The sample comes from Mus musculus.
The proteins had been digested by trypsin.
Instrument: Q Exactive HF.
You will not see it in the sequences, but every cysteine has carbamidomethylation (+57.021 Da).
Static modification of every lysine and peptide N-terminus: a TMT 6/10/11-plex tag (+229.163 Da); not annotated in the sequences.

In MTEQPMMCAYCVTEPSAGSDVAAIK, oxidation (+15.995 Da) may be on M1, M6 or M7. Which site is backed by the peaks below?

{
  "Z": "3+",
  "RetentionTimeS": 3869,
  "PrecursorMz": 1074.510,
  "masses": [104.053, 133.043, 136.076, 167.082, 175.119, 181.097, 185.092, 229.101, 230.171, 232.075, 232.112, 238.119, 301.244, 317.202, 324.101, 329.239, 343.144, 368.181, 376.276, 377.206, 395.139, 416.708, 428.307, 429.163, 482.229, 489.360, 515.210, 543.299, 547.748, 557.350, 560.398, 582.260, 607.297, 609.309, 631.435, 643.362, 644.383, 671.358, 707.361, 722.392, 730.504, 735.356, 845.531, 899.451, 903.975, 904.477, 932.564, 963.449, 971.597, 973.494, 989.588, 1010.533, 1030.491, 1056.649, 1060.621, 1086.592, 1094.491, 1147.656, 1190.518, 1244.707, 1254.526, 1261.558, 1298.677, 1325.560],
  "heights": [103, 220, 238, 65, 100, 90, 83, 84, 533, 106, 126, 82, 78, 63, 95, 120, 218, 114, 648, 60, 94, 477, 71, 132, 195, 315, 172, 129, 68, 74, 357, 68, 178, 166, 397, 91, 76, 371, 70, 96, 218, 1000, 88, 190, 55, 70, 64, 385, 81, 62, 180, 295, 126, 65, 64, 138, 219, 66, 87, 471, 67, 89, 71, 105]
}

A modification at M1 accounts for b1 at 377.206, b3 at 607.297 and b4 at 735.356, whereas one at M6 does not. Evidence: b3 at 607.297, b4 at 735.356 and b6 at 963.449. Fits M1. Does not fit M7. The modification sits at M1, so the peptide is M(+15.99)TEQPMMCAYCVTEPSAGSDVAAIK.

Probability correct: 0.99
Matched peaks:
imm. M: 104.05
imm. C(cam): 133.04
imm. Y: 136.08
internal-PS-H2O: 167.08
internal-PS: 185.09
internal-PM: 229.10
cleaved tag: 230.17
internal-CA: 232.08
internal-YC: 324.10
y1: 376.28
b1: 377.21
internal-CAY: 395.14
y2: 489.36
internal-PSAGSD: 515.21
b3-CH4SO: 543.30
y3: 560.40
b3: 607.30
y4: 631.44
b4-CH4SO: 671.36
a4: 707.36
y5: 730.50
b4: 735.36
y6: 845.53
b6-CH4SO: 899.45
y7: 932.56
b6: 963.45
y8: 989.59
b7-CH4SO: 1030.49
y9: 1060.62
b7: 1094.49
y10: 1147.66
b8-CH4SO: 1190.52
y11: 1244.71
b8: 1254.53
b9-CH4SO: 1261.56
b9: 1325.56